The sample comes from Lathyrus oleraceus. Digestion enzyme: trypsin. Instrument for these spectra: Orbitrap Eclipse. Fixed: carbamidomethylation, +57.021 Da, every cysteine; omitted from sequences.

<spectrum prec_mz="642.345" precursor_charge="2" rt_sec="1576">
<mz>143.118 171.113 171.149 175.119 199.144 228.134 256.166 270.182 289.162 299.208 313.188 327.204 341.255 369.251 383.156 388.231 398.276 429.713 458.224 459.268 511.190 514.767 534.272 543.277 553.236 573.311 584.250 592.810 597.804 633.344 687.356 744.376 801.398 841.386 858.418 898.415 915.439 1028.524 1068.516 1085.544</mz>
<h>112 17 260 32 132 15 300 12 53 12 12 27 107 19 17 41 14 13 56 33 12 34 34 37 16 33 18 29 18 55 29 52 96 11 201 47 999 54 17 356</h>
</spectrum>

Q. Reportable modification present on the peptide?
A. No, none to report.

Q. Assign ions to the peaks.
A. y1 175.119 | y2 289.162 | y3 388.231 | y4 459.268 | y5 573.311 | y6 687.356 | y7 744.376 | y8 801.398 | y9 858.418 | y9++ 429.713 | y10 915.439 | y10++ 458.224 | y11 1028.524 | y11++ 514.767 | y12 1085.544 | y12++ 543.277 | y13++ 592.810 | b2 199.144 | b3 256.166 | b4 369.251 | y9-NH3 841.386 | y10-NH3 898.415 | y12-NH3 1068.516 | a2 171.149 | a4 341.255 | p-H2O++ 633.344 | internal GI-CO 143.118 | internal GI 171.113 | internal GIG 228.134 | internal VGI 270.182 | internal VGIG 327.204

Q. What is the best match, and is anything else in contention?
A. VVGIGGGGNNAVNR, 99%

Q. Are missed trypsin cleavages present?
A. Zero.

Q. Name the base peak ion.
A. Identity of m/z 915.439: y10 - the last 10 residues (GGGGNNAVNR), charge 1+.

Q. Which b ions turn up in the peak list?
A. b2, b3 and b4.